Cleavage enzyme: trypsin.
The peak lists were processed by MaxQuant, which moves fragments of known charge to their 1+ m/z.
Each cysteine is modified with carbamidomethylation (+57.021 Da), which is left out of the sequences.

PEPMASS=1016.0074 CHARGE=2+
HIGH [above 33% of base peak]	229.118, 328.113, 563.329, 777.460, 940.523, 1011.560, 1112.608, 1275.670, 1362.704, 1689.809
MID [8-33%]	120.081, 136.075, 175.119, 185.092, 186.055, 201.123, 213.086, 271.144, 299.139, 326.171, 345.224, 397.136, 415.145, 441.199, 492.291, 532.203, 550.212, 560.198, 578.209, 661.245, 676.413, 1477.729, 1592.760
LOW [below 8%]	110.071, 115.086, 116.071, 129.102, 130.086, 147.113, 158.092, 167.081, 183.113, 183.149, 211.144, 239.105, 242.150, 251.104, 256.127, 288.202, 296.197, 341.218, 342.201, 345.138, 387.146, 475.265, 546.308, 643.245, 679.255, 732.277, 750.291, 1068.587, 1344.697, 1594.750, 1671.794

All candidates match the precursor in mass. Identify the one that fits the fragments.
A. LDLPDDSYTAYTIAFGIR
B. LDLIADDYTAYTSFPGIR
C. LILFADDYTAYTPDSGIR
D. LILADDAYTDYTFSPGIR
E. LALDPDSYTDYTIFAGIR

Selected: A, LDLPDDSYTAYTIAFGIR.

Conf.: secure
Assignments: 1112.608 y10 | 328.113 int PDD | 940.523 y8 | 1011.560 y9 | 1275.670 y11 | 777.460 y7 | 1362.704 y12 | 1689.809 y15 | 563.329 y5 | 229.118 b2 | 175.119 y1 | 213.086 int PD | 415.145 int PDDS | 1477.729 y13 | 1592.760 y14 | 345.224 y3 | 492.291 y4 | 201.123 a2 | 676.413 y6 | 136.075 Y immonium | 120.081 F immonium | 185.092 int PD-28 | 326.171 int DLP | 578.209 int PDDSY | 441.199 int DLPD | 342.201 b3 | 475.265 y4-17 | 183.149 int LP-28 | 211.144 int LP | 1671.794 y15-18 | 251.104 int SY | 546.308 y5-17 | 679.255 int PDDSYT | 1344.697 y12-18 | 158.092 y1-17 | 288.202 y2